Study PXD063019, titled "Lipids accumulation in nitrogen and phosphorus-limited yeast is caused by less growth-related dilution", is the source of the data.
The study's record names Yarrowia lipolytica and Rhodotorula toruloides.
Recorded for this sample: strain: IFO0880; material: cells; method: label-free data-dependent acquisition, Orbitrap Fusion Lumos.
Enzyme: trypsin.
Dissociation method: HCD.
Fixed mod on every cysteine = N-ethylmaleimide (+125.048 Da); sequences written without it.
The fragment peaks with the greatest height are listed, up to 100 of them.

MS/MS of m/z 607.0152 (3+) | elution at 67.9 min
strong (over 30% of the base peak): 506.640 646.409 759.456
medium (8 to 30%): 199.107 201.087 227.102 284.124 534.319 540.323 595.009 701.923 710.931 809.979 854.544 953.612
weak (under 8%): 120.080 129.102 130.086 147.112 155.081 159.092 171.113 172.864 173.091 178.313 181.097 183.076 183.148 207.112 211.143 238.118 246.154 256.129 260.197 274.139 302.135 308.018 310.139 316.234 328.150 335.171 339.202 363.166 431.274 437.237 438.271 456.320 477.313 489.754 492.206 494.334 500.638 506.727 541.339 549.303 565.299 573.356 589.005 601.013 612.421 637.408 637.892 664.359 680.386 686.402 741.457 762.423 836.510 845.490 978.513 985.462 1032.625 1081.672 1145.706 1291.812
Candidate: EATPEPLQVIERPVLK
Est. probability: 99%
Modified residues: none | Elemental formula: C82H139N21O25 | Calculated mass: 1818.0251 Da | Precursor mass error: -0.7 ppm | Neutral mass: 1818.024 Da
Peaks accounted for: y_1 147.112 | y_2 260.197 | y_4 456.320 | y_5 612.421 | y_6 741.457 | y_7 854.544 | y_8 953.612 | y_8++ 477.313 | y_9 1081.672 | y_9++ 541.339 | y_11 1291.812 | y_11++ 646.409 | y_12++ 710.931 | y_13++ 759.456 | y_13+++ 506.640 | y_14++ 809.979 | y_14+++ 540.323 | y_15++ 845.490 | b_2 201.087 | b_3 302.135 | y_1-H2O 129.102 | y_1-NH3 130.086 | y_11-H2O++ 637.408 | y_11-NH3++ 637.892 | y_12-H2O++ 701.923 | b_2-H2O 183.076 | b_3-H2O 284.124 | a_2 173.091 | a_3 274.139 | precursor-H2O+++ 601.013 | internal TP-CO 171.113 | internal TP-H2O 181.097 | internal PL-CO 183.148 | internal TP 199.107 | internal PL 211.143 | internal PE 227.102 | internal TPE-H2O 310.139 | internal TPE 328.150 | internal PLQ 339.202 | internal PEPL 437.237 | internal PLQV 438.271 | internal PEPLQ 565.299